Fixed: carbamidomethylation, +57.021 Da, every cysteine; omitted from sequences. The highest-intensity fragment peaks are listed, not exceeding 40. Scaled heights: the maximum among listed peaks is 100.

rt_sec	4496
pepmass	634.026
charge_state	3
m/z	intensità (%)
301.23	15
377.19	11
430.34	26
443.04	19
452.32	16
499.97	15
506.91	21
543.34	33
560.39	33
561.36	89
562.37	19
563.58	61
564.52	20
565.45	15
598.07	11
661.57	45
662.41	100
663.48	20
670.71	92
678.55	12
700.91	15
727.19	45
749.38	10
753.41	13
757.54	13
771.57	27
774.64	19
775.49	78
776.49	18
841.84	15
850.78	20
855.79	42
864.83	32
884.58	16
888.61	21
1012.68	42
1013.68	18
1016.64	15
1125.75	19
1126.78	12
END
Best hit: TAGFALPLLQLLAM[Oxidation]E[Methyl]GPK 85%
Bond coverage: 10 of 17
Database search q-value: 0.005
Peak assignments: [(301.23, "y3"), (377.19, "b4"), (430.34, "b5-18"), (443.04, "b9^2"), (499.97, "y9-18^2"), (506.91, "b10^2"), (543.34, "b6-18"), (561.36, "b6"), (562.37, "b6+i"), (563.58, "b11^2"), (661.57, "y12-18^2"), (662.41, "y6"), (663.48, "y6+i"), (670.71, "y12^2"), (727.19, "y13^2"), (757.54, "y7-18"), (771.57, "b8"), (775.49, "y7"), (776.49, "y7+i"), (864.83, "y16^2"), (884.58, "b9"), (888.61, "y8"), (1012.68, "b10"), (1013.68, "b10+i"), (1016.64, "y9"), (1125.75, "b11"), (1126.78, "b11+i")]

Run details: The proteins underwent trypsin digestion. The fragment scans are low resolution (about ±0.5 m/z).